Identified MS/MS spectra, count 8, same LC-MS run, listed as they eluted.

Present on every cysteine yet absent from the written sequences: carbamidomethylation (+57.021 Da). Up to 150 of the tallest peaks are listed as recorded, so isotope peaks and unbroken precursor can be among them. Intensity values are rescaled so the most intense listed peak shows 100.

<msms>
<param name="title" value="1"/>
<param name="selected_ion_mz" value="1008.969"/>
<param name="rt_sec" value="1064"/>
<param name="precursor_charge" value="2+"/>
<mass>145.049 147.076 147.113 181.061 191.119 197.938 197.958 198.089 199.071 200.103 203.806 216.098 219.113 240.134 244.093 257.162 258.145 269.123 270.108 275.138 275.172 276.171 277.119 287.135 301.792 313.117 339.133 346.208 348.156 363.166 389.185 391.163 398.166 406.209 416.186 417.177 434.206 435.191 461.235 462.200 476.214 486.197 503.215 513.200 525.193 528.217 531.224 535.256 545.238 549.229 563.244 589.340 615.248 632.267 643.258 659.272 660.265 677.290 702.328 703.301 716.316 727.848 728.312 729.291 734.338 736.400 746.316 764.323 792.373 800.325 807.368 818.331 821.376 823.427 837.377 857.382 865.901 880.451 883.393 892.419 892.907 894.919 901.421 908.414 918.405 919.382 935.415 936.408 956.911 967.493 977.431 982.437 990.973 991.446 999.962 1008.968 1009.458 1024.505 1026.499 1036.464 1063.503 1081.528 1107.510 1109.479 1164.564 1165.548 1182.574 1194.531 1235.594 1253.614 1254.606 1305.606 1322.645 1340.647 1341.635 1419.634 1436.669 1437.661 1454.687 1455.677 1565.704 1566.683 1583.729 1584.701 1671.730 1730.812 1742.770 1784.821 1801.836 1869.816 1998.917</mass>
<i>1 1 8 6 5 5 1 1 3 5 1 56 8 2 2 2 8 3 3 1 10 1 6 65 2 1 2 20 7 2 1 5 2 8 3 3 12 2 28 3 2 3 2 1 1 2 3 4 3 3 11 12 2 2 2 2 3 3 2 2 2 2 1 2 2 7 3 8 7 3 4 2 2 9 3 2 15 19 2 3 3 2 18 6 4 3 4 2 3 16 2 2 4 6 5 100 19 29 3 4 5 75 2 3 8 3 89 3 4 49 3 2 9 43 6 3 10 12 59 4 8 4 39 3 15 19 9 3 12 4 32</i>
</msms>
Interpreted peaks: 147.113: y1, 275.172: y2, 346.208: y3, 461.235: y4, 736.400: y6, 823.427: y7, 880.451: y8, 967.493: y9, 1024.505: y10, 1081.528: y11, 1182.574: y12, 1253.614: y13, 1340.647: y14, 1454.687: y15, 727.848: y15 2+, 1583.729: y16, 792.373: y16 2+, 1730.812: y17, 865.901: y17 2+, 1801.836: y18, 901.421: y18 2+, 216.098: b2, 287.135: b3, 434.206: b4, 563.244: b5, 677.290: b6, 764.323: b7, 1671.730: b17, 1742.770: b18, 257.162: y2-H2O, 258.145: y2-NH3, 1164.564: y12-H2O, 1165.548: y12-NH3, 1235.594: y13-H2O, 1322.645: y14-H2O, 1436.669: y15-H2O, 1437.661: y15-NH3, 857.382: y17-NH3 2+, 1784.821: y18-NH3, 892.419: y18-H2O 2+, 892.907: y18-NH3 2+, 198.089: b2-H2O, 199.071: b2-NH3, 269.123: b3-H2O, 270.108: b3-NH3, 417.177: b4-NH3, 545.238: b5-H2O, 659.272: b6-H2O, 660.265: b6-NH3, 746.316: b7-H2O, 818.331: b8-NH3, 918.405: b9-H2O, 919.382: b9-NH3, 406.209: a4, 535.256: a5, 999.962: precursor-H2O 2+, 1008.968: precursor 2+, 191.119: int(AF-CO), 200.103: int(QA), 219.113: int(AF), 244.093: int(EN), 276.171: int(FK), 277.119: int(FE), 348.156: int(AFE), 391.163: int(FEN), 462.200: int(AFEN), 476.214: int(QAFE), 1254.606: y13 M+1
Top candidate: SQAFENSATGGSGSFKDAQK (0.99)

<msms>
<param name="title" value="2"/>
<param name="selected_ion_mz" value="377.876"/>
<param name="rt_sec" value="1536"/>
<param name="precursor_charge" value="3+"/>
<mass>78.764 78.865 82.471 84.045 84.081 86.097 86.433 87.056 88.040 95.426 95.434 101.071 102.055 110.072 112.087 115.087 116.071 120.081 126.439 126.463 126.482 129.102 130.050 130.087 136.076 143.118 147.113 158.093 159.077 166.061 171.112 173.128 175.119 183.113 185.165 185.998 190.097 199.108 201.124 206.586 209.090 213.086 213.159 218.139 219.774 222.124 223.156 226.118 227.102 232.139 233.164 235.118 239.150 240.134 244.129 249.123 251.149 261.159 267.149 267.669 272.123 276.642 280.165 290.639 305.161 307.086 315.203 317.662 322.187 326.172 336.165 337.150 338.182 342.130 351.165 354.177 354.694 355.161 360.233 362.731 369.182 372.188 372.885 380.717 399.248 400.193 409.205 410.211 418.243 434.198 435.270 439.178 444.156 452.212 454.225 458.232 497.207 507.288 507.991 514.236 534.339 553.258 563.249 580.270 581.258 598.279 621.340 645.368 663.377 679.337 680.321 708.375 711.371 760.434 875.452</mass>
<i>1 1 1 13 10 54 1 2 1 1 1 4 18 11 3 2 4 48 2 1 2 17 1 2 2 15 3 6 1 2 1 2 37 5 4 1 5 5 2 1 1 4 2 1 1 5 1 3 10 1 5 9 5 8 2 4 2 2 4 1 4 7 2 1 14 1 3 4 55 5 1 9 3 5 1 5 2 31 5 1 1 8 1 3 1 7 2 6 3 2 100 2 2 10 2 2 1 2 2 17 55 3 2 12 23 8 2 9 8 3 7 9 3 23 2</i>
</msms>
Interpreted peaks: 175.119: y1, 322.187: y2, 435.270: y3, 218.139: y3 2+, 534.339: y4, 267.669: y4 2+, 663.377: y5, 760.434: y6, 380.717: y6 2+, 875.452: y7, 372.188: b3, 598.279: b5, 158.093: y1-NH3, 305.161: y2-NH3, 418.243: y3-NH3, 645.368: y5-H2O, 239.150: b2-H2O, 240.134: b2-NH3, 120.081: b2-H2O 2+, 354.177: b3-H2O, 355.161: b3-NH3, 452.212: b4-NH3, 226.118: b4-H2O 2+, 580.270: b5-H2O, 581.258: b5-NH3, 290.639: b5-H2O 2+, 679.337: b6-H2O, 680.321: b6-NH3, 101.071: a1, 185.165: int(VL-CO), 199.108: int(PE-CO), 209.090: int(PE-H2O), 213.086: int(DP), 213.159: int(VL), 227.102: int(PE), 233.164: int(LF-CO), 244.129: int(KD), 261.159: int(LF), 326.172: int(PEV), 342.130: int(DPE), 84.045: imm. E-H2O, 84.081: imm. K-NH3, 86.097: imm. L/I, 88.040: imm. D, 102.055: imm. E, 112.087: imm. R-NH3
Top candidate: QKDPEVLFR (0.99)

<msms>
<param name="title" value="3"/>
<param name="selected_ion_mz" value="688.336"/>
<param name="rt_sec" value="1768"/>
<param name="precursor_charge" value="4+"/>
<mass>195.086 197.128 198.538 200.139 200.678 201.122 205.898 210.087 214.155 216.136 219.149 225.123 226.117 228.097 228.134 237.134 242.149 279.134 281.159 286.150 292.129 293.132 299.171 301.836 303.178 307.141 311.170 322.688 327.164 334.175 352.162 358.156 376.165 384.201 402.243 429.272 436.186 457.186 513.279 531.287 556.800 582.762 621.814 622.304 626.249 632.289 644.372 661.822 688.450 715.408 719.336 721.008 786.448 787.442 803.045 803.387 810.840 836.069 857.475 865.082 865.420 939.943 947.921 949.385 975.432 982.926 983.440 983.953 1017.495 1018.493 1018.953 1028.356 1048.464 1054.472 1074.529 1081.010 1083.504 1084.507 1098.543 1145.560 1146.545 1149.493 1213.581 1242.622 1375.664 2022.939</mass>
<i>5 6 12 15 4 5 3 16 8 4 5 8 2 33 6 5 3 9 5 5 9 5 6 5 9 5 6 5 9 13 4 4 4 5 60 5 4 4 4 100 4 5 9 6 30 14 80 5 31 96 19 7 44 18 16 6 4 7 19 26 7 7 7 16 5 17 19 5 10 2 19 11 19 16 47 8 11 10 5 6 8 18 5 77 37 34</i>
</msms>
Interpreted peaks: 303.178: y2, 402.243: y3, 531.287: y4, 644.372: y5, 322.688: y5 2+, 715.408: y6, 786.448: y7, 857.475: y8, 1017.495: y9, 1074.529: y10, 1145.560: y11, 1242.622: y12, 621.814: y12 2+, 2022.939: y19, 982.926: b19 2+, 286.150: y2-NH3, 513.279: y4-H2O, 228.097: b3-H2O, 327.164: b4-H2O, 384.201: b8-H2O 2+, 1375.664: precursor 2+, 195.086: int(HG), 200.139: int(VQ-CO), 226.117: int(PAG), 228.134: int(VQ), 237.134: int(VH), 292.129: int(YQ), 334.175: int(SVF), 457.186: int(PAGCA), 1018.493: y9 M+1
Top candidate: GTSVFVHGHTYQGHPAGCAAALEVQR (0.90)

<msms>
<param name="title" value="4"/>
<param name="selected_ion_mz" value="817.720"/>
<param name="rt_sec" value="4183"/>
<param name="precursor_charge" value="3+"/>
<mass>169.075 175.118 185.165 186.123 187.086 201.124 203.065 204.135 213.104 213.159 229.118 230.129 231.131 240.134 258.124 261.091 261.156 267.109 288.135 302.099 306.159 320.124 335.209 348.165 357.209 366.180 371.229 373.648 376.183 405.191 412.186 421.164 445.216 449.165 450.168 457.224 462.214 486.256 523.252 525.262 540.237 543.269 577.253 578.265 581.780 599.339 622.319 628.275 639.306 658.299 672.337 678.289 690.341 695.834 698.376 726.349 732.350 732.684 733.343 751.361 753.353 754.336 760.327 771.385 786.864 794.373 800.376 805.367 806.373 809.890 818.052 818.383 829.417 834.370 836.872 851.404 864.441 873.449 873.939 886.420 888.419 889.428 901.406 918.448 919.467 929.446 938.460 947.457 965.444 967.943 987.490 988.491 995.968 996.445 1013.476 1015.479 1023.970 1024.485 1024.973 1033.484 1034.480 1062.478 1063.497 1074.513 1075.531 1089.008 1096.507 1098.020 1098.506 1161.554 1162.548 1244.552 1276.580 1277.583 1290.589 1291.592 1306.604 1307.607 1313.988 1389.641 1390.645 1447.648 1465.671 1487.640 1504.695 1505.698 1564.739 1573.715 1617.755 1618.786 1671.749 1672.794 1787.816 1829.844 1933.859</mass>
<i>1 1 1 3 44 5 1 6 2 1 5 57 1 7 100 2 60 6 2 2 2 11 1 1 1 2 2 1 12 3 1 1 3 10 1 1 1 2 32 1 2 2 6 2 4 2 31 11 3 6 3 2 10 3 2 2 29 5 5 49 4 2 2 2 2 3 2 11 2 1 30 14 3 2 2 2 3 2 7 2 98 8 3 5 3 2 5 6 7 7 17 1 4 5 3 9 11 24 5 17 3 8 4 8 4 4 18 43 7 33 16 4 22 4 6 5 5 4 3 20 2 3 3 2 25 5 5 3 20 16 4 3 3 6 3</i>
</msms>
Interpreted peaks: 204.135: y2, 261.156: y3, 376.183: y4, 523.252: y5, 622.319: y6, 751.361: y7, 888.419: y8, 987.490: y9, 1074.513: y10, 1161.554: y11, 1276.580: y12, 1504.695: y14, 1617.755: y15, 873.449: y16 2+, 1023.970: y19 2+, 258.124: b2, 405.191: b3, 462.214: b4, 834.370: b7, 947.457: b8, 1062.478: b9, 1290.589: b11, 1829.844: b16, 186.123: y2-H2O, 733.343: y7-H2O, 1487.640: y14-NH3, 800.376: y15-H2O 2+, 864.441: y16-H2O 2+, 1015.479: y19-NH3 2+, 1089.008: y20-NH3 2+, 929.446: b8-H2O, 1447.648: b13-NH3, 230.129: a2, 919.467: a8, 201.124: int(LD-CO), 203.065: int(DS), 229.118: int(LD), 267.109: int(HE), 302.099: int(GDE), 320.124: int(FGD), 348.165: int(VHE-H2O), 366.180: int(VHE), 371.229: int(EKL), 449.165: int(FGDE), 486.256: int(DEKL), 231.131: a2 M+1, 450.168: int(FGDE) M+1, 889.428: y8 M+1, 988.491: y9 M+1, 1162.548: y11 M+1, 1277.583: y12 M+1, 1291.592: b11 M+1, 1505.698: y14 M+1
Top candidate: AWFGDEKLDLDSSVHEVFDGGK (0.99)

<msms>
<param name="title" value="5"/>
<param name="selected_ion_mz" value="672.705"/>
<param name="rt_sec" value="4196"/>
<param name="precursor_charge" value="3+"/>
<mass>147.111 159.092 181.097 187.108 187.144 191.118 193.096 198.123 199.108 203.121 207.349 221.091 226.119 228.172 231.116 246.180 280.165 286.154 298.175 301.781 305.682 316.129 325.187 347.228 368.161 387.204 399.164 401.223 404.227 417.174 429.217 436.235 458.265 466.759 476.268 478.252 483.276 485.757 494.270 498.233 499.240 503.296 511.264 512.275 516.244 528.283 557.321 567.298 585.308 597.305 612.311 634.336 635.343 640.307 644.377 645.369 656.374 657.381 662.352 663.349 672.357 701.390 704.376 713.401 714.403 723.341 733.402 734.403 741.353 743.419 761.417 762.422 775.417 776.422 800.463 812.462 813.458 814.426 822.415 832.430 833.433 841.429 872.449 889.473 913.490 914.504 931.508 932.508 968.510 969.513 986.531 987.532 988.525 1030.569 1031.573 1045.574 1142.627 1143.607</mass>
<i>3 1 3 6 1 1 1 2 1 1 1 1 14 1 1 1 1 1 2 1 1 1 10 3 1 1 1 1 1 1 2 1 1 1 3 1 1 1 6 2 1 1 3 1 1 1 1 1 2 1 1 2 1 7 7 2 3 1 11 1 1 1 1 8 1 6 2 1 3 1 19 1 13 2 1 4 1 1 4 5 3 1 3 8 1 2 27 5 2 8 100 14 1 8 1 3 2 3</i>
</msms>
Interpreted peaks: 147.111: y1, 246.180: y2, 347.228: y3, 476.268: y4, 662.352: y5, 761.417: y6, 889.473: y7, 986.531: y8, 1142.627: y10, 644.377: b6, 775.417: b7, 931.508: b9, 1030.569: b10, 228.172: y2-H2O, 458.265: y4-H2O, 743.419: y6-H2O, 872.449: y7-NH3, 436.235: y7-H2O 2+, 968.510: y8-H2O, 969.513: y8-NH3, 528.283: b5-NH3, 913.490: b9-H2O, 191.118: a2, 181.097: int(PT-H2O), 198.123: int(PQ-CO), 199.108: int(PT), 203.121: int(VM-CO), 226.119: int(PQ), 231.116: int(VM), 280.165: int(PTV-H2O), 286.154: int(VW), 298.175: int(PTV), 316.129: int(WE), 325.187: int(VPQ), 387.204: int(VMVG), 399.164: int(WET-H2O), 417.174: int(WET), 429.217: int(PTVM), 511.264: int(PQVW), 516.244: int(VWET), 585.308: int(PTVMVG), 640.307: int(PQVWE), 741.353: int(PQVWET), 159.092: imm. W, 663.349: y5 M+1, 762.422: y6 M+1, 776.422: b7 M+1, 932.508: b9 M+1, 987.532: y8 M+1, 1031.573: b10 M+1
Top candidate: AFKPTVMVGVPQVWETVK (0.99)

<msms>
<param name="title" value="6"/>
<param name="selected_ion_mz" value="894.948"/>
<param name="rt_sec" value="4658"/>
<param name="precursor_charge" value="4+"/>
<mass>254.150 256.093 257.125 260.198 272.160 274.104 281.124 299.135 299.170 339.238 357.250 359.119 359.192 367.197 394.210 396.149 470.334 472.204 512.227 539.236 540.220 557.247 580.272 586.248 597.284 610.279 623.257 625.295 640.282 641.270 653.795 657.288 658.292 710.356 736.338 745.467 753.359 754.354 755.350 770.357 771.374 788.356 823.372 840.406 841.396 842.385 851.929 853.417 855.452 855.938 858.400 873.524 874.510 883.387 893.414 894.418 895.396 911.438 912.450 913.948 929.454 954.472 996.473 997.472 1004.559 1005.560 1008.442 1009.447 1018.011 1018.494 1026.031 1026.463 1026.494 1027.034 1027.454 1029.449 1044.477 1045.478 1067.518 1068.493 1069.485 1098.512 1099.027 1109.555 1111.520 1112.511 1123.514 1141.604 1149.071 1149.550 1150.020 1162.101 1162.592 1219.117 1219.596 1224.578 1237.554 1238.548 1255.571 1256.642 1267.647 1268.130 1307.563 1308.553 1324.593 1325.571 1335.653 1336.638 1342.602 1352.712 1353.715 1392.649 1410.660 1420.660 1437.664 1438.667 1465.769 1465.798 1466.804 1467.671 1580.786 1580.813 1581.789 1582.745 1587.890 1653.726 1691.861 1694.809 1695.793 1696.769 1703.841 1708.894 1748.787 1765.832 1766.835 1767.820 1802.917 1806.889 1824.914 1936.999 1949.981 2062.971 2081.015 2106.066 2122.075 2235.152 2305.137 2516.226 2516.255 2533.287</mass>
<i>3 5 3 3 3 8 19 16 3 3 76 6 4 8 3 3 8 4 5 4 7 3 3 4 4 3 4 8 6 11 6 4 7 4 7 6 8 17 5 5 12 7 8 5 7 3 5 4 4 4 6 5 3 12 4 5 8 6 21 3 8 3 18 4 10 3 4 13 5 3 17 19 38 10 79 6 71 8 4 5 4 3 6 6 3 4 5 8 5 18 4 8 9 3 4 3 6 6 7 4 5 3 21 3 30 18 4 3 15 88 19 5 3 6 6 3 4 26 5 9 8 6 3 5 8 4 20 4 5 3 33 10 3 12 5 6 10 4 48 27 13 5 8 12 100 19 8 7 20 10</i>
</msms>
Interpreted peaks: 260.198: y2, 357.250: y3, 470.334: y4, 745.467: y6, 873.524: y7, 1004.559: y8, 1141.604: y9, 1352.712: y11, 1465.798: y12, 1580.813: y13, 1708.894: y14, 912.450: y15 2+, 1936.999: y16, 1026.031: y17 2+, 2122.075: y18, 2235.152: y19, 2533.287: y22, 257.125: b2, 557.247: b4, 658.292: b5, 771.374: b6, 858.400: b7, 929.454: b8, 1044.477: b9, 1255.571: b11, 1342.602: b12, 339.238: y3-H2O, 1691.861: y14-NH3, 1806.889: y15-NH3, 1109.555: y19-NH3 2+, 2305.137: y20-NH3, 2516.255: y22-NH3, 539.236: b4-H2O, 540.220: b4-NH3, 640.282: b5-H2O, 641.270: b5-NH3, 753.359: b6-H2O, 754.354: b6-NH3, 840.406: b7-H2O, 841.396: b7-NH3, 911.438: b8-H2O, 1026.463: b9-H2O, 1027.454: b9-NH3, 1123.514: b10-H2O, 1237.554: b11-H2O, 1324.593: b12-H2O, 1325.571: b12-NH3, 1437.664: b13-H2O, 254.150: int(LSA-H2O), 256.093: int(SAD-H2O), 272.160: int(LSA), 274.104: int(SAD), 281.124: int(PNS-H2O), 299.135: int(PNS), 299.170: int(LAN), 359.119: int(DQD), 472.204: int(LDQD), 1005.560: y8 M+1, 1045.478: b9 M+1, 1238.548: b11-H2O M+1, 1353.715: y11 M+1, 1438.667: b13-H2O M+1, 1466.804: y12 M+1
Top candidate: QQYHTLSADPNSLANLDQDLPNHMQFQIPIK (0.99)

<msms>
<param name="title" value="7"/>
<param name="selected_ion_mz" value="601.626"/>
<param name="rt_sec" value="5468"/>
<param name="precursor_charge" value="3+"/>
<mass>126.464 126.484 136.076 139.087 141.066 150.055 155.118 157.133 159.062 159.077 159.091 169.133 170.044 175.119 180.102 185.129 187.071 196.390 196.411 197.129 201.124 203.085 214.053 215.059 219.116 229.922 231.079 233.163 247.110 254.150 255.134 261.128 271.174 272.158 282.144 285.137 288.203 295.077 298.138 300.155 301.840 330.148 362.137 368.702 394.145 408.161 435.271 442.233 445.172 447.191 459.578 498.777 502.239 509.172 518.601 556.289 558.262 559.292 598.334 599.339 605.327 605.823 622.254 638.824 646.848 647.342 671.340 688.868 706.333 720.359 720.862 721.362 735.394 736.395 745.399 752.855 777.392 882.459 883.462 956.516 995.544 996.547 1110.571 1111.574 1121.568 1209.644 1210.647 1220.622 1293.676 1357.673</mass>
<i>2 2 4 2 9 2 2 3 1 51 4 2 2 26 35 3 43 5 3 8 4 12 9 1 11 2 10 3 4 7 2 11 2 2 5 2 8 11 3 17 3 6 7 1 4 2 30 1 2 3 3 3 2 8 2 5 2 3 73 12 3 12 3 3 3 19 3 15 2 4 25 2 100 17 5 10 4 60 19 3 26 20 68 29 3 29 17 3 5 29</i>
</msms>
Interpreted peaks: 175.119: y1, 288.203: y2, 435.271: y3, 598.334: y4, 735.394: y5, 882.459: y6, 995.544: y7, 1110.571: y8, 1209.644: y9, 605.327: y9 2+, 187.071: b2, 300.155: b3, 447.191: b4, 271.174: y2-NH3, 282.144: b3-H2O, 159.077: a2, 272.158: a3, 157.133: int(AL-CO), 185.129: int(AL), 219.116: int(M[Oxidation]V-CO), 247.110: int(M[Oxidation]V), 261.128: int(LM[Oxidation]), 295.077: int(M[Oxidation]M[Oxidation]), 362.137: int(M[Oxidation]VD), 394.145: int(M[Oxidation]M[Oxidation]V), 408.161: int(LM[Oxidation]M[Oxidation]), 509.172: int(M[Oxidation]M[Oxidation]VD), 136.076: imm. Y, 599.339: y4 M+1, 736.395: y5 M+1, 883.462: y6 M+1, 996.547: y7 M+1, 1111.574: y8 M+1, 1210.647: y9 M+1
Top candidate: DALM[Oxidation]M[Oxidation]VDLFHYFIR (0.99)

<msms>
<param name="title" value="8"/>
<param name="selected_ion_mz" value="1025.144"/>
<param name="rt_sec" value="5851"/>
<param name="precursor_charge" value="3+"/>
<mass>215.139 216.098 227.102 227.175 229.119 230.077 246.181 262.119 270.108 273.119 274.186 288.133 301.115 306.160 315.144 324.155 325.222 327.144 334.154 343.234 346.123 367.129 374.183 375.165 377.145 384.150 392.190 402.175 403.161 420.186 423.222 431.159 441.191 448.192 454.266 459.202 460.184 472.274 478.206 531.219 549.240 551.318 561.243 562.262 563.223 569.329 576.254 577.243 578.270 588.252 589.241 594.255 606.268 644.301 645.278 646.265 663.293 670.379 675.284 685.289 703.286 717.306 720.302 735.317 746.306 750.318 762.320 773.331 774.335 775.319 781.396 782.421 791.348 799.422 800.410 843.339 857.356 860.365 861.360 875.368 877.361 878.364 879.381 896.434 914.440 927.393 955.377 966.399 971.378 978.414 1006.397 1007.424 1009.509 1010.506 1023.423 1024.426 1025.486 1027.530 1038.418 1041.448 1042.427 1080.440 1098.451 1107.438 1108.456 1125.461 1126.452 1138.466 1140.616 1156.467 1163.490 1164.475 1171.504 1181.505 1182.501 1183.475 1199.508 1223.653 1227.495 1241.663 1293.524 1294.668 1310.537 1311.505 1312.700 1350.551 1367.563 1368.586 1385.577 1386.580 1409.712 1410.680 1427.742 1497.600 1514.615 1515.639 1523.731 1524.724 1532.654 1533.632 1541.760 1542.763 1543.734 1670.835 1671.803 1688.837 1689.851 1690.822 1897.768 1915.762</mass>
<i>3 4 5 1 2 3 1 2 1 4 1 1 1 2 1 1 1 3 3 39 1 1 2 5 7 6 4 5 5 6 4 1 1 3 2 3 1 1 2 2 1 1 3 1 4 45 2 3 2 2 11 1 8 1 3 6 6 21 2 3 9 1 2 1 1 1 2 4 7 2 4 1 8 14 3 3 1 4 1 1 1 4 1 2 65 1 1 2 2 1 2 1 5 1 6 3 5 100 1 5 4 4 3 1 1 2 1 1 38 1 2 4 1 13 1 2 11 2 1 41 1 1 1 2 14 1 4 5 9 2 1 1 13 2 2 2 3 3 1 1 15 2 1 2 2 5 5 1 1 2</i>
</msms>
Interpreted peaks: 246.181: y2, 343.234: y3, 472.274: y4, 569.329: y5, 670.379: y6, 799.422: y7, 914.440: y8, 1027.530: y9, 1140.616: y10, 1241.663: y11, 1312.700: y12, 1427.742: y13, 1541.760: y14, 1688.837: y15, 216.098: b2, 273.119: b3, 420.186: b4, 606.268: b5, 663.293: b6, 720.302: b7, 791.348: b8, 878.364: b9, 1041.448: b10, 1098.451: b11, 1199.508: b12, 1385.577: b13, 1532.654: b14, 325.222: y3-H2O, 454.266: y4-H2O, 551.318: y5-H2O, 781.396: y7-H2O, 896.434: y8-H2O, 1009.509: y9-H2O, 1223.653: y11-H2O, 1294.668: y12-H2O, 1409.712: y13-H2O, 1410.680: y13-NH3, 1523.731: y14-H2O, 1524.724: y14-NH3, 1670.835: y15-H2O, 1671.803: y15-NH3, 402.175: b4-H2O, 403.161: b4-NH3, 588.252: b5-H2O, 589.241: b5-NH3, 645.278: b6-H2O, 646.265: b6-NH3, 703.286: b7-NH3, 773.331: b8-H2O, 860.365: b9-H2O, 1023.423: b10-H2O, 1080.440: b11-H2O, 1181.505: b12-H2O, 1367.563: b13-H2O, 1368.586: b13-NH3, 1515.639: b14-NH3, 392.190: a4, 578.270: a5, 215.139: int(TI), 227.102: int(PE), 227.175: int(IL), 229.119: int(LD), 230.077: int(ND), 262.119: int(FN), 288.133: int(TW), 301.115: int(NDA), 306.160: int(FW-CO), 324.155: int(PEP), 334.154: int(FW), 346.123: int(DET), 377.145: int(FND), 423.222: int(PEPV), 478.206: int(SGFW), 563.223: int(WFND), 861.360: b9-H2O M+1, 1010.506: y9-H2O M+1, 1024.426: b10-H2O M+1, 1182.501: b12-H2O M+1, 1386.580: b13 M+1, 1542.763: y14 M+1, 1689.851: y15 M+1
Top candidate: QSGFWGGASYGTWFNDATILDETPEPVK (0.99)

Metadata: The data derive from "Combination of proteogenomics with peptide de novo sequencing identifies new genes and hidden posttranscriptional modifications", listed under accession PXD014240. The biological source of the sample is Sordaria macrospora. Recorded for this sample: strain: R19027 (wild type); genotype: wild type; genome: PRJNA391581; material: mycelium; time: 7 days; medium: BMM liquid medium; method: trypsin digestion, pH 8. Digest: trypsin.